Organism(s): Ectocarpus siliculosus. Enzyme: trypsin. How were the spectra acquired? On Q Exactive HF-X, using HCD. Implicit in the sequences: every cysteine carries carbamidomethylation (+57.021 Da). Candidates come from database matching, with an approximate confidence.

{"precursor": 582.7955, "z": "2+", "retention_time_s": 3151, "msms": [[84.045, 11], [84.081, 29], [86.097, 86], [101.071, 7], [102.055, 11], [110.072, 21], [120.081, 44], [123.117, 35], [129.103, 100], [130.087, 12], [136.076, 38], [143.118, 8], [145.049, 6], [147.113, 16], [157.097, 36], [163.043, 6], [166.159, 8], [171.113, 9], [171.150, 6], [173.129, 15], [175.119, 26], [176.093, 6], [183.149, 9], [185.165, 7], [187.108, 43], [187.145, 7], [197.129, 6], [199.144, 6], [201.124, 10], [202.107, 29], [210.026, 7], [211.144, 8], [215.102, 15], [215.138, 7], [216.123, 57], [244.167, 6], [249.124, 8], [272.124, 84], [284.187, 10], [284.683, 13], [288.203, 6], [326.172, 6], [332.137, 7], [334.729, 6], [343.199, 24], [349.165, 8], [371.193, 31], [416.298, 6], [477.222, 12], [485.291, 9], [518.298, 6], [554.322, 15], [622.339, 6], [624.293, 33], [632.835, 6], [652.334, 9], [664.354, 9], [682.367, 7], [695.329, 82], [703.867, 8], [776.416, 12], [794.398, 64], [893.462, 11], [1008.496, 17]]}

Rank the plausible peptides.
GVDVVAFQCR(me)
Estimated confidence: 99%

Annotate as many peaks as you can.
mz,ion
84.045,immonium Q-NH3
101.071,immonium Q
120.081,immonium F
129.103,a2
143.118,internal VA-CO
157.097,b2
171.113,internal VA
171.150,internal VV-CO
187.108,internal VD-CO
199.144,internal VV
215.102,internal VD
272.124,b3
332.137,y2-NH3
343.199,a4
349.165,y2
371.193,b4
477.222,y3
624.293,y4
695.329,y5
794.398,y6
893.462,y7
1008.496,y8

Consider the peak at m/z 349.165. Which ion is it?
Identity of m/z 349.165: y2 - the last 2 residues (CR), charge 1+.